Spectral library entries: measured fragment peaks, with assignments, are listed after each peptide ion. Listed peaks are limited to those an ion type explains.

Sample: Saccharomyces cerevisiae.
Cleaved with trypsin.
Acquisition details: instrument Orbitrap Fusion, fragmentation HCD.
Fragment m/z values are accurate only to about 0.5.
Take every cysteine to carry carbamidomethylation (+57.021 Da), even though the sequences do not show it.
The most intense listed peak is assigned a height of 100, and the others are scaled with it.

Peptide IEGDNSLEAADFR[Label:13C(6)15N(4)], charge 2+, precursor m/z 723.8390
-----
119.97 [14] immonium F
167.00 [28] y1-H2O
185.04 [17] y1
215.13 [73] a2
243.07 [49] b2
300.14 [11] b3
314.11 [7] y2-H2O
332.17 [100] y2
415.24 [8] b4
447.24 [14] y3
518.21 [18] y4
519.30 [7] y4 iso1
529.25 [5] b5
571.19 [5] y5-H2O
589.32 [42] y5
590.26 [20] y5 iso1
598.18 [7] b6-H2O
700.31 [6] y6-H2O
718.32 [45] y6
831.41 [30] y7
832.42 [20] y7 iso1
918.49 [22] y8
1032.45 [21] y9
1204.53 [12] y11
-----
Confidence: very high, 99%

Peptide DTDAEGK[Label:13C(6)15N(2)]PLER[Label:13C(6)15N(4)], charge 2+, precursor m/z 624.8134
-----
185.06 [27] y1
189.05 [22] a2
199.05 [18] b2-H2O
217.08 [23] b2
314.09 [27] y2 or b3-H2O
332.03 [45] b3
359.38 [11] y6++
375.13 [4] a4
385.04 [5] b4-H2O
403.09 [25] b4
404.04 [6] b4 iso1
459.38 [48] y8++
506.20 [7] y4-H2O
516.91 [42] y9++
524.26 [100] y4
525.34 [26] y4 iso1
532.10 [16] b5
533.01 [6] b5 iso1
567.47 [39] y10++
589.25 [8] b6
660.34 [13] y5
661.42 [5] y5 iso1
717.39 [89] y6
718.41 [22] y6 iso1
828.37 [6] y7-H2O
846.42 [43] y7
847.45 [16] y7 iso1
917.48 [19] y8
918.51 [11] y8 iso1
1032.48 [25] y9
1033.42 [14] y9 iso1
-----
Confidence: very high, 99%

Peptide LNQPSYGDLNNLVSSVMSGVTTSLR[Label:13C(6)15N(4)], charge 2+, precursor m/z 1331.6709
-----
136.12 [10] immonium Y
185.00 [38] y1
211.15 [18] b2-NH3
228.14 [44] b2
298.09 [18] y2
328.07 [12] a3
339.19 [10] b3-NH3
356.08 [58] b3
357.08 [11] b3 iso1
367.21 [10] y3-H2O
385.23 [41] y3
486.29 [39] y4
540.15 [11] b5
587.29 [100] y5
588.30 [22] y5 iso1
669.35 [11] y6-NH3
686.49 [25] y6
687.39 [13] y6 iso1
703.37 [22] b6
704.25 [12] b6 iso1
726.34 [14] y7-NH3
743.40 [54] y7
744.27 [21] y7 iso1
830.41 [72] y8
831.40 [24] y8 iso1
961.49 [93] y9
962.49 [45] y9 iso1
971.41 [11] b9-NH3
988.37 [10] b9
1060.43 [27] y10
1085.44 [10] b10-NH3
1147.51 [33] y11
1148.58 [25] y11 iso1
1153.93 [42] y22++
1234.45 [26] y12
1235.49 [11] y12 iso1
-----
Confidence: very high, 99%